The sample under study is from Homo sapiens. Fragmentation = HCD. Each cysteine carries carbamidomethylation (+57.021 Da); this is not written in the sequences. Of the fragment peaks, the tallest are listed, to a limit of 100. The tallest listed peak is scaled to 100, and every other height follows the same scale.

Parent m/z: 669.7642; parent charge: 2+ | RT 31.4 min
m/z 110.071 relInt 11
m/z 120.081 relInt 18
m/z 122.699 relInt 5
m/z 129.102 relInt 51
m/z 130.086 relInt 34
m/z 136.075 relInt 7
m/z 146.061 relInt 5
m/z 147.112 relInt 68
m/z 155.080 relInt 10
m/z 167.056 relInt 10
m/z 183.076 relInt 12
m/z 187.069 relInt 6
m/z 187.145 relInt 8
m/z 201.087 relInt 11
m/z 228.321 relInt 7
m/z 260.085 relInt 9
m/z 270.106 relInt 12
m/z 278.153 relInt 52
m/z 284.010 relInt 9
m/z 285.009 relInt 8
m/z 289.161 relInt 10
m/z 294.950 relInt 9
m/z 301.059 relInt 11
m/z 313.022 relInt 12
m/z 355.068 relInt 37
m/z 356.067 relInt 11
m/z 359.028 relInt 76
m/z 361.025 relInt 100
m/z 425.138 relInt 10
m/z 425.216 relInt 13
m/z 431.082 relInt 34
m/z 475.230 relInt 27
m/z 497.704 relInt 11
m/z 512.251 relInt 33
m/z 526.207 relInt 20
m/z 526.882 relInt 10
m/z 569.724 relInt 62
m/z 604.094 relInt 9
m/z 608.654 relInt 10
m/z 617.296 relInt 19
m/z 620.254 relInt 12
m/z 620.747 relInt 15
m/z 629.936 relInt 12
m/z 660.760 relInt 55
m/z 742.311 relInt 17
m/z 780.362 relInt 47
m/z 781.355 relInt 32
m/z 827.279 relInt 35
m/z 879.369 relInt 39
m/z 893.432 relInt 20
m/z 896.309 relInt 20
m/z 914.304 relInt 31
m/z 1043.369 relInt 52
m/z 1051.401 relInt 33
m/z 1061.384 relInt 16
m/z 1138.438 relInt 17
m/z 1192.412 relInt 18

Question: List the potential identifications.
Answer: (+42.01)-GTSGDHDDSFMK (prob. 0.99)

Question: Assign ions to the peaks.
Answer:
147.112	y(1)
278.153	y(2)
425.216	y(3)
512.251	y(4)
742.311	y(6)
879.369	y(7)
497.704	y(8)²⁺
1051.401	y(9)
526.207	y(9)²⁺
1138.438	y(10)
569.724	y(10)²⁺
620.254	y(11)²⁺
201.087	b(2)
827.279	b(8)
914.304	b(9)
1061.384	b(10)
1192.412	b(11)
129.102	y(1)-H2O
130.086	y(1)-NH3
183.076	b(2)-H2O
270.106	b(3)-H2O
896.309	b(9)-H2O
1043.369	b(10)-H2O
660.760	precursor-H2O²⁺
260.085	internal-SGD
425.138	internal-GDHD
110.071	imm(H)
120.081	imm(F)

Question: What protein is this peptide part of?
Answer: POTE ankyrin domain family member B2 (POTEB2, H3BUK9), residues 44 to 55; it is shared, with other genes numbering 4.

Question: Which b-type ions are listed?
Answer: b2, b8, b9, b10 and b11.

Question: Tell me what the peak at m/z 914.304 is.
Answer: The ion observed at m/z 914.304 is b(9). It represents the first 9 residues (GTSGDHDDS), charge 1+.